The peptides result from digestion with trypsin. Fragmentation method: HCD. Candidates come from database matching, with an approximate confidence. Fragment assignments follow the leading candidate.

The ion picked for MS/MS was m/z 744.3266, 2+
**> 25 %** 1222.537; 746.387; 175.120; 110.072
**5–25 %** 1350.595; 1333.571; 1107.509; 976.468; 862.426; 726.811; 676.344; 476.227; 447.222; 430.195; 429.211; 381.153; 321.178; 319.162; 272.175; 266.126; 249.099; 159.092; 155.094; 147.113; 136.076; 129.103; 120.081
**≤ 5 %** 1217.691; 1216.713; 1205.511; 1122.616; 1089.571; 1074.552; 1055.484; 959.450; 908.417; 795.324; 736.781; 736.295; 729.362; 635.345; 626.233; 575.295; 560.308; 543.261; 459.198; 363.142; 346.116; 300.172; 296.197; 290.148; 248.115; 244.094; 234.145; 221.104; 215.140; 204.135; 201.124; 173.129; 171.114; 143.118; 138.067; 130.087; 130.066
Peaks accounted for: 175.120 (y1 +R), 290.148 (y2 +D), 476.227 (y3 +W), 575.295 (y4 +V), 676.344 (y5 +T), 862.426 (y6 +W), 976.468 (y7 +N), 1107.509 (y8 +M), 1222.537 (y9 +D), 1350.595 (y10 +Q), 266.126 (b2 +HQ), 381.153 (b3 +D), 626.233 (b5 +MN), 459.198 (y3-NH3), 959.450 (y7-NH3), 1205.511 (y9-NH3), 1333.571 (y10-NH3), 248.115 (b2-H2O), 249.099 (b2-NH3), 363.142 (b3-H2O), 173.129 (internal-TV-CO), 201.124 (internal-TV), 244.094 (internal-QD), 110.072 (imm(H)), 159.092 (imm(W))
Candidates:
- HQDMNWTVWDR: 99%
Formula: C65H90N20O19S
Calculated mass: 1486.6412 Da
Error: -1.7 ppm
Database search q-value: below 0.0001
Neutral mass: 1486.639 Da